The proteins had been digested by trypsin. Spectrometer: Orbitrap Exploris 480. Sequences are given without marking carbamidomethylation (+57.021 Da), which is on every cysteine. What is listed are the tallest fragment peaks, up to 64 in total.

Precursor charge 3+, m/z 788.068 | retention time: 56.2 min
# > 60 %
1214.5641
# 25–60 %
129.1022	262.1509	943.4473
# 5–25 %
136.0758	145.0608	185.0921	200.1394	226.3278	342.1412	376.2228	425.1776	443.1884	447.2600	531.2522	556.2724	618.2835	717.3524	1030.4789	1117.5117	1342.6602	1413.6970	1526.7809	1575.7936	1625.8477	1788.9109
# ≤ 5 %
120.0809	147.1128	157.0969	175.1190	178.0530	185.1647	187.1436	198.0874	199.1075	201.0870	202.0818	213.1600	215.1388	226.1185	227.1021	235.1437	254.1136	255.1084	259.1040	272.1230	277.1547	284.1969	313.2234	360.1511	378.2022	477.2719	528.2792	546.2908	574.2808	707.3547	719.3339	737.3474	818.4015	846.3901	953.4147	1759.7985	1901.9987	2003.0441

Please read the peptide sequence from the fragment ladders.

For the precursor at m/z 788.068 in charge state 3+, the neutral mass is 2361.182 Da.

The y-ion series, read from the C-terminus, with a start of 19.018 (water plus a proton):
y1 175.1190: +156.1012 = R
y2 262.1509: +87.0319 = S
y ion 531.2522: +269.1013 = a gap, left open
y ion 618.2835: +87.0313 = S
y ion 717.3524: +99.0689 = V
y ion 846.3901: +129.0377 = E
y ion 943.4473: +97.0572 = P
y ion 1030.4789: +87.0316 = S
y ion 1117.5117: +87.0328 = S
y ion 1214.5641: +97.0524 = P
y ion 1342.6602: +128.0961 = K
y ion 1413.6970: +71.0368 = A
y ion 1526.7809: +113.0839 = L/I
y ion 1625.8477: +99.0668 = V
y ion 1788.9109: +163.0632 = Y
y ion 1901.9987: +113.0878 = L/I
y ion 2003.0441: +101.0454 = T
Last y ion to whole peptide (MH+): 359.15 = a gap, left open

The b series goes from the N-terminus, and its starting value is a proton (1.007):
b2 145.0608: +144.0535 = perhaps G + S (order unknown)
b3 202.0818: +57.0210 = G
b4 259.1040: +57.0222 = G
b5 360.1511: +101.0471 = T
b7 574.2808: +214.1297 = perhaps L/I + T (order unknown)
b8 737.3474: +163.0666 = Y

Sequence with mass gaps: (144.0535 Da)GGTTLYVLAKPSSPEVS(269.1013 Da)SR. L = Leu or Ile.

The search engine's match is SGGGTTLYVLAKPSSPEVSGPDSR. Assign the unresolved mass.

144.0535 Da is SG, whose residues add up to 144.053.
269.1013 Da is GPD, whose residues add up to 269.101.
The whole peptide comes to 2361.181 Da, against 2361.182 measured.

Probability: 0.99
Peaks accounted for: y1 at 175.1190 | y2 at 262.1509 | y5 at 531.2522 | y6 at 618.2835 | y7 at 717.3524 | y8 at 846.3901 | y9 at 943.4473 | y10 at 1030.4789 | y11 at 1117.5117 | y12 at 1214.5641 | y13 at 1342.6602 | y14 at 1413.6970 | y14++ at 707.3547 | y15 at 1526.7809 | y16 at 1625.8477 | y17 at 1788.9109 | y18 at 1901.9987 | y19 at 2003.0441 | b2 at 145.0608 | b3 at 202.0818 | b4 at 259.1040 | b5 at 360.1511 | b7 at 574.2808 | b8 at 737.3474 | b5-H2O at 342.1412 | b6-H2O at 443.1884 | b7-H2O at 556.2724 | b8-H2O at 719.3339 | b9-H2O at 818.4015 | a7 at 546.2908 | internal PS-CO at 157.0969 | internal PS at 185.0921 | internal VL-CO at 185.1647 | internal TL-CO at 187.1436 | internal PE-CO at 199.1075 | internal AK at 200.1394 | internal VL at 213.1600 | internal TL at 215.1388 | internal PE at 227.1021 | internal PSS-H2O at 254.1136 | internal PSS at 272.1230 | internal LY at 277.1547 | internal VLA at 284.1969 | internal LAK at 313.2234 | internal LYV at 376.2228 | internal TLY at 378.2022 | internal YVLA at 447.2600 | internal TLYV at 477.2719 | imm Y at 136.0758